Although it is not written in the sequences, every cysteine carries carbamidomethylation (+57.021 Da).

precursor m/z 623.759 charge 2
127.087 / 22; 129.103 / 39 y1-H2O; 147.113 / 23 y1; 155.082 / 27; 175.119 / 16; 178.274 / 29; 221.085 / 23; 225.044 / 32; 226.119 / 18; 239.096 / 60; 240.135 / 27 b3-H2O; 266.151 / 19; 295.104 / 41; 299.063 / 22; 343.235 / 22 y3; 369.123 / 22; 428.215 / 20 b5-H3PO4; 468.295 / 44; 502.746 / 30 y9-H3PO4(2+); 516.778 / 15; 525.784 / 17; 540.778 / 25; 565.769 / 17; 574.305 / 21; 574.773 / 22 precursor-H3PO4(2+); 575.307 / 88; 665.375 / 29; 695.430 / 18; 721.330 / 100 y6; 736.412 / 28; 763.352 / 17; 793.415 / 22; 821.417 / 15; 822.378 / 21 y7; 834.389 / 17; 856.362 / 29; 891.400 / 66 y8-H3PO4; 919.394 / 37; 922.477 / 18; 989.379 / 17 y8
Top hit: GSIS(+79.97)TPNS(+79.97)PVK
Estimated probability: 0.80
Close rivals: GSIST(+79.97)PNS(+79.97)PVK 0.15
Observed mass: 1245.503 Da

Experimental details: Organisms in this study: Saccharomyces cerevisiae and Homo sapiens. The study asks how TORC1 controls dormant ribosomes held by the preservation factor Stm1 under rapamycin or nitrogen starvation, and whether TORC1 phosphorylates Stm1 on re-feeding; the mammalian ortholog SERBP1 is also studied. Recorded for this sample: extract: phosphopeptides (Fe(III)-IMAC enrichment). Instrument = Orbitrap Fusion Lumos.